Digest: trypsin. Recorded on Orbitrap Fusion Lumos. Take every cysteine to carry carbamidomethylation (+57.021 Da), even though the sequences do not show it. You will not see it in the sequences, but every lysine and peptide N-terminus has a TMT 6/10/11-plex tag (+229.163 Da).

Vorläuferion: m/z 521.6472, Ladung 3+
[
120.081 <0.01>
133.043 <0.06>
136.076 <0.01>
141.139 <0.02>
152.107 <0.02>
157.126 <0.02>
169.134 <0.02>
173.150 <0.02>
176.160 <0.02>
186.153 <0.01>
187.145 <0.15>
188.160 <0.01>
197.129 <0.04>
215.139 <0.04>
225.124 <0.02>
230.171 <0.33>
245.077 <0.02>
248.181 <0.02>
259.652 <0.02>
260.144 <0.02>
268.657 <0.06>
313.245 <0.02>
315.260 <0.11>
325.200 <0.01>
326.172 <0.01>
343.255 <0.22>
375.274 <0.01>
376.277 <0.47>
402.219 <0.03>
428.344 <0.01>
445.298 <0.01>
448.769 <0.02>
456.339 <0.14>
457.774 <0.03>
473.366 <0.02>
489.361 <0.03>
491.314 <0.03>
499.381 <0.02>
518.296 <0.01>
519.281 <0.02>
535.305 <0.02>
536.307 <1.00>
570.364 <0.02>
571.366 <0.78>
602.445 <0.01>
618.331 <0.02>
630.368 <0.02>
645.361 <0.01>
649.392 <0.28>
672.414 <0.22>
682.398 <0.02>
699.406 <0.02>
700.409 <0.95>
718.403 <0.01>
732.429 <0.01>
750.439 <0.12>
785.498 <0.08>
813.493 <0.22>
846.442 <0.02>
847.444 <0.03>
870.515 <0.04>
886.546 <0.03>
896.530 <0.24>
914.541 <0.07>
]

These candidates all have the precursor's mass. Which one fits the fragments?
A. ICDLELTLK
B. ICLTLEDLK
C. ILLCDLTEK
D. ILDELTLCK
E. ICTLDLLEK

Result: D, ILDELTLCK. Matching b and y ions: 3 for A, 3 for B, 3 for C, 12 for D and 2 for E.

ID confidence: 0.99
What each peak is:
- imm. C(cam), 133.043
- int. LT-28, 187.145
- int. LT-18, 197.129
- int. LT, 215.139
- tag ion, 230.171
- int. DE, 245.077
- y2-17^2, 260.144
- y2^2, 268.657
- a1, 315.260
- y3^2, 325.200
- b1, 343.255
- y1, 376.277
- a2, 428.344
- b2, 456.339
- y2-18, 518.296
- y2-17, 519.281
- y2, 536.307
- b3, 571.366
- y3, 649.392
- a4, 672.414
- b4-18, 682.398
- b4, 700.409
- y4-18, 732.429
- y4, 750.439
- a5, 785.498
- b5, 813.493
- a6, 886.546
- b6-18, 896.530
- b6, 914.541